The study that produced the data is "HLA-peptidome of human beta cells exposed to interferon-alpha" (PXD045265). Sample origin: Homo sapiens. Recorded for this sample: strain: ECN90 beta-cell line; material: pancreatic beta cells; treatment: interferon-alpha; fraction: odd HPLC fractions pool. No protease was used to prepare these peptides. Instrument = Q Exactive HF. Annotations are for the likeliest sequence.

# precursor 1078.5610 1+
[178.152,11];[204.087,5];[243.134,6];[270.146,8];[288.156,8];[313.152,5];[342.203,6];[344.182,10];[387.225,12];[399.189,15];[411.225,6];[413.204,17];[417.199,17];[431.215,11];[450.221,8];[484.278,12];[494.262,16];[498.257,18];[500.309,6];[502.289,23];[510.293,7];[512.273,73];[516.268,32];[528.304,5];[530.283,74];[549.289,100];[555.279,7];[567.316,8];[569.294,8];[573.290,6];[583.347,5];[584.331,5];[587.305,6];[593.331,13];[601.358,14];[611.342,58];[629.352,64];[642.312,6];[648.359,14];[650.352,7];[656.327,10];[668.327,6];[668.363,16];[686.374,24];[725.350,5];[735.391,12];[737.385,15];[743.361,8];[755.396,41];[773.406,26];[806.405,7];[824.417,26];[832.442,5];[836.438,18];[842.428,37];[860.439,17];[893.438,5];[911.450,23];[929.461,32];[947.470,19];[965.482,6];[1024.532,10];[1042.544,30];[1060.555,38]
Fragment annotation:
- y_5, 450.221
- y_6 +V, 549.289
- y_7 +V, 648.359
- y_8 +S, 735.391
- y_9 +T, 836.438
- y_10 +E, 965.482
- b_2 +IE, 243.134
- b_3 +T, 344.182
- b_4 +S, 431.215
- b_5 +V, 530.283
- b_6 +V, 629.352
- b_7 +G, 686.374
- b_8 +S, 773.406
- b_9 +S, 860.439
- b_10 +S, 947.470
- y_3-H2O, 288.156
- b_5-H2O, 512.273
- b_6-H2O, 611.342
- b_7-H2O, 668.363
- b_8-H2O, 755.396
- b_9-H2O, 842.428
- b_10-H2O, 929.461
- a_5, 502.289
- a_6, 601.358
- a_9, 832.442
- prec-H2O, 1060.555
- internal TSVV, 387.225
- internal ETSV, 417.199
Top candidate: IETSVVGSSSI (near certain, 99%)
PTMs: none; Formula: C45H79N11O19; Theoretical neutral mass: 1077.5554 Da; Error: -1.5 ppm; Matched intensity: 67%; From protein: PHD finger protein 3 (PHF3, Q92576); Residues: 1540-1550; Precursor neutral mass: 1077.554 Da; Order taken from the database: none